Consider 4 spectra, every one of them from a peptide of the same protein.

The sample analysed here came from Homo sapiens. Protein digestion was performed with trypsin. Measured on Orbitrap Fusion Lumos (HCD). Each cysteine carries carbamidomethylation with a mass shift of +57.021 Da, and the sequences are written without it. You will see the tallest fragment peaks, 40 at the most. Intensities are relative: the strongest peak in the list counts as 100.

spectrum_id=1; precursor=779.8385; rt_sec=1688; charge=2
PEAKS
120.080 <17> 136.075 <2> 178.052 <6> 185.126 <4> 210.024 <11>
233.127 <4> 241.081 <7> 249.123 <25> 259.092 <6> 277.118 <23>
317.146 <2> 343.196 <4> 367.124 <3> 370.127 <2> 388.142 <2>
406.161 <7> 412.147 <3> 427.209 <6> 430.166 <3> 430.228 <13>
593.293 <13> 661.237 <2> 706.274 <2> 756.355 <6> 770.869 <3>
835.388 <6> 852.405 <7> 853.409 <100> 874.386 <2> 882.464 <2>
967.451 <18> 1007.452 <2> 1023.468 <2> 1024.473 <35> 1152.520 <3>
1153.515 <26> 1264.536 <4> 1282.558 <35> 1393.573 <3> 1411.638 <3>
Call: FEEEGNPYYSSAR[Label:13C(6)15N(4)]
Certainty: 99%
Peak identities: 185.13 [y1], 343.20 [y3], 430.23 [y4], 593.29 [y5], 756.36 [y6], 853.41 [y7], 427.21 [y7++], 967.45 [y8], 1024.47 [y9], 1153.52 [y10], 1282.56 [y11], 277.12 [b2], 406.16 [b3], 706.27 [b6], 1007.45 [y9-NH3], 1264.54 [y11-H2O], 249.12 [a2], 241.08 [int(EE-H2O)], 259.09 [int(EE)], 120.08 [imm F], 136.08 [imm Y]

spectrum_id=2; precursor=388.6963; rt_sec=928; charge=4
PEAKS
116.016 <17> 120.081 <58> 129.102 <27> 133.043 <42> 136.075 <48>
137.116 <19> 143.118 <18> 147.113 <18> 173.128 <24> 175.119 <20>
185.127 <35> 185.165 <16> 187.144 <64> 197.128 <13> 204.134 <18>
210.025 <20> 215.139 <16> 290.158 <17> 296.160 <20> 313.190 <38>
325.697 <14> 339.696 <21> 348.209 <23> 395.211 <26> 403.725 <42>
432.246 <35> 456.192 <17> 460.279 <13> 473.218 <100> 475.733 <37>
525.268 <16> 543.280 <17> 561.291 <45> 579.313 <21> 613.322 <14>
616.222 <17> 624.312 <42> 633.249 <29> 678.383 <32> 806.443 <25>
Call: K[Label:13C(6)15N(2)]GTHFVQLCCQR[Label:13C(6)15N(4)]
Certainty: 99%
Peak identities: 185.13 [y1], 313.19 [y2], 473.22 [y3], 633.25 [y4], 432.25 [b4], 579.31 [b5], 290.16 [b5++], 678.38 [b6], 339.70 [b6++], 806.44 [b7], 403.73 [b7++], 296.16 [y2-NH3], 456.19 [y3-NH3], 616.22 [y4-NH3], 395.21 [b7-NH3++], 120.08 [imm F], 133.04 [imm C(cam)]

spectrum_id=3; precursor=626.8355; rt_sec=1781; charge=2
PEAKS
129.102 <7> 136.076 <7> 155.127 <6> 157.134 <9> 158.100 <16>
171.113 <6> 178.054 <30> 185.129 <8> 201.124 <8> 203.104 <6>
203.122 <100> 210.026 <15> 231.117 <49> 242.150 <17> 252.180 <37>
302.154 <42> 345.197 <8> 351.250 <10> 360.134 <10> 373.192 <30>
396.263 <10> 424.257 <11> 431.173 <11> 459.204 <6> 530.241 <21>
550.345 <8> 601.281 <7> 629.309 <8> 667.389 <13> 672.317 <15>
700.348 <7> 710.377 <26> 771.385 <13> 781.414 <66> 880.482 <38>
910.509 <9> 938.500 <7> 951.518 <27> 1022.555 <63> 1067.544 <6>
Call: MVAAVACAQVPK[Label:13C(6)15N(2)]
Certainty: 99%
Peak identities: 155.13 [y1], 252.18 [y2], 351.25 [y3], 550.35 [y5], 710.38 [y6], 781.41 [y7], 880.48 [y8], 951.52 [y9], 1022.56 [y10], 231.12 [b2], 302.15 [b3], 373.19 [b4], 203.12 [a2], 345.20 [a4], 171.11 [int(VA)], 242.15 [int(VAA)], 360.13 [int(CAQ)], 431.17 [int(ACAQ)], 459.20 [int(CAQV)]

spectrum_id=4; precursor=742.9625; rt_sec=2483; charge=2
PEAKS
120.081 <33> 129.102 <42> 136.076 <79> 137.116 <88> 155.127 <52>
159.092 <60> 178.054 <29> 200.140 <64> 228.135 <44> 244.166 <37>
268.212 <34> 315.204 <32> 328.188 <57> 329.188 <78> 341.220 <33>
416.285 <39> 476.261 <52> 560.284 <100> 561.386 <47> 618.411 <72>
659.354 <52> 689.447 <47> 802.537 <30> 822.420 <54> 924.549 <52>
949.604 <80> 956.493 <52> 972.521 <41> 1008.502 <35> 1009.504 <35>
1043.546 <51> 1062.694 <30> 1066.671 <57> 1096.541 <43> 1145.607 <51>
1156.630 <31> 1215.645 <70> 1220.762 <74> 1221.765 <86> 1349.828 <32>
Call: K[Label:13C(6)15N(2)]QGTIFLAGPPLVK[Label:13C(6)15N(2)]
Certainty: 99%
Peak identities: 155.13 [y1], 561.39 [y5], 618.41 [y6], 689.45 [y7], 802.54 [y8], 949.60 [y9], 1062.69 [y10], 1220.76 [y12], 924.55 [b9], 137.12 [y1-H2O], 120.08 [imm F], 1221.77 [y12 iso1]

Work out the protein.
Methylcrotonoyl-CoA carboxylase beta chain, mitochondrial (MCCC2, Q9HCC0).

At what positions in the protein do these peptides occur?
KQGTIFLAGPPLVK (235-248), KGTHFVQLCCQR (383-394), MVAAVACAQVPK (425-436), FEEEGNPYYSSAR (513-525).

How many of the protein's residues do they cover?
The coverage comes to 51 of 563 residues, or 9%.